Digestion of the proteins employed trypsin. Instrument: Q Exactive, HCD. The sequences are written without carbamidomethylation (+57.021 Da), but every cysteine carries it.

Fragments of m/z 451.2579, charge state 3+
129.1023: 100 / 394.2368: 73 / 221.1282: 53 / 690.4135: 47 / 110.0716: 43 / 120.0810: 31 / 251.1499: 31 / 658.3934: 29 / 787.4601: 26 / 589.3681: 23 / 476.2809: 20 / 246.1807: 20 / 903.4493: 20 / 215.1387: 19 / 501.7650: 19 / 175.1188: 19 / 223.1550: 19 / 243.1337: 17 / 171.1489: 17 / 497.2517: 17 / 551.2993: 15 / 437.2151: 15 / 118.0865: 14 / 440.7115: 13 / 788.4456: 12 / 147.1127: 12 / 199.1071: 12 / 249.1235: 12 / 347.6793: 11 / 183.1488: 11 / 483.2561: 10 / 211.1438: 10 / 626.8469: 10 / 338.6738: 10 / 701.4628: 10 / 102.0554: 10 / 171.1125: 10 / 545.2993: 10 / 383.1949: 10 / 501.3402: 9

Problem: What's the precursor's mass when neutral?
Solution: Take the m/z, subtract 1.00728, multiply what remains by 3, and you get 1350.752 Da.

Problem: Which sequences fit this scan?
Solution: HLADKEADILKV
Reliability: 0.99

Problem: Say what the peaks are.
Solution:
m/z 118.0865: y1
m/z 246.1807: y2
m/z 787.4601: y7
m/z 394.2368: y7 2+
m/z 251.1499: b2
m/z 437.2151: b4
m/z 347.6793: b6 2+
m/z 383.1949: b7 2+
m/z 440.7115: b8 2+
m/z 497.2517: b9 2+
m/z 338.6738: b6-H2O 2+
m/z 223.1550: a2
m/z 102.0554: E immonium
m/z 110.0716: H immonium

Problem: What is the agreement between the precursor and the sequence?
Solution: Compared with the calculated m/z (451.2575), the error amounts to +0.9 ppm.

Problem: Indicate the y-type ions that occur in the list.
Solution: y1, y2 and y7.

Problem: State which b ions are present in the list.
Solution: b2, b4, b6, b7, b8 and b9.

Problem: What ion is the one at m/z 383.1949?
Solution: That's b7 2+ at m/z 383.1949, in other words the first 7 residues (HLADKEA), charge 2+.